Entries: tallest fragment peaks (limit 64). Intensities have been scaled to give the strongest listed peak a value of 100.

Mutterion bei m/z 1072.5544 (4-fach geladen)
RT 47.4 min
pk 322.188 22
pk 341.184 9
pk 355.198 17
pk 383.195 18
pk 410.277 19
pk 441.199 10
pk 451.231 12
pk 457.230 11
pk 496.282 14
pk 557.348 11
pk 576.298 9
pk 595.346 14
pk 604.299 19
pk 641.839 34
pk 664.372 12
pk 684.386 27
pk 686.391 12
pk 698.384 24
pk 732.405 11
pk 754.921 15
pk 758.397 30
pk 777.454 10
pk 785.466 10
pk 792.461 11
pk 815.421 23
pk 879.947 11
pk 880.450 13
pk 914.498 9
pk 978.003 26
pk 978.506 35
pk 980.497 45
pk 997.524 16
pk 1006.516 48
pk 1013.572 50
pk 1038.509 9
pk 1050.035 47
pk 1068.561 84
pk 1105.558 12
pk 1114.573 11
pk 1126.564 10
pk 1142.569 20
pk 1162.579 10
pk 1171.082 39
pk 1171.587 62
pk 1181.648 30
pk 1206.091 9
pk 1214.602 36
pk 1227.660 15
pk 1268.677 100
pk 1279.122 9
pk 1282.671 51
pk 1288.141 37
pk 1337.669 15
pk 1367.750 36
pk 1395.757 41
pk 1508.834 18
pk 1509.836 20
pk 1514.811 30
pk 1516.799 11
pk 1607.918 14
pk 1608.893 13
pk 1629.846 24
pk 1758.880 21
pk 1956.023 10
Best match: not identified

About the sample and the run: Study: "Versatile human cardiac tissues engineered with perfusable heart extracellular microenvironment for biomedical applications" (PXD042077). The sample under study is from Sus scrofa domesticus. Decellularized porcine heart extracellular matrix (HEM) hydrogel, used as a scaffold for engineered human cardiac tissues, was profiled by bottom-up proteomics. The design tests reproducibility across production batches from one donor (A#1–A#3) and across different donor hearts (A, B, C). The sample: material: decellularized heart extracellular matrix hydrogel. Digestion protease: trypsin. MS instrument: Q Exactive HF | fragmentation: HCD.